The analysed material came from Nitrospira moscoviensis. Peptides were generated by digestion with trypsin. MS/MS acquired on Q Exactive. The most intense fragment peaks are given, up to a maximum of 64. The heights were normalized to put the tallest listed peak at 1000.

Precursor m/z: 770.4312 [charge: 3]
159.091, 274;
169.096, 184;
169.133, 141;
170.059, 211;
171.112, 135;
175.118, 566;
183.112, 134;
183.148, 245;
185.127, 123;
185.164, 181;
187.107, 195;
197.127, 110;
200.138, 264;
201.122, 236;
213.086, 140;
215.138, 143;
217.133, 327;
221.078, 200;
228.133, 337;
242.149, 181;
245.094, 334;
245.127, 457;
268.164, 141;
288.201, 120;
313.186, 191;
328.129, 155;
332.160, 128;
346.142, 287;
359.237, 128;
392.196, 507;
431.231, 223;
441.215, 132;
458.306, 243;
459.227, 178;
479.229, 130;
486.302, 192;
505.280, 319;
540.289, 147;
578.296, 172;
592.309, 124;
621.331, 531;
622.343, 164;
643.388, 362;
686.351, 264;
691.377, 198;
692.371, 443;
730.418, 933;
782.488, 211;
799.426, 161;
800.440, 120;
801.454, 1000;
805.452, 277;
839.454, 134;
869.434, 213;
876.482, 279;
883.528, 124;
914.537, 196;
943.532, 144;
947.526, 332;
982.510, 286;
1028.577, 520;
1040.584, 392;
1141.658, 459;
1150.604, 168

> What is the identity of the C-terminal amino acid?
R, arginine.

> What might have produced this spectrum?
1. ALGAIGDEAALPALVAALAPTFTR - almost certain, 99%

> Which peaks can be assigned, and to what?
175.118 y1+; 185.127 b2+; 242.149 b3+; 313.186 b4+; 621.331 y5+; 692.371 y6+; 805.452 y7+; 869.434 b10+; 876.482 y8+; 947.526 y9+; 982.510 b11+; 1028.577 y10-H2O+; 1141.658 y11-H2O+; 1150.604 b13+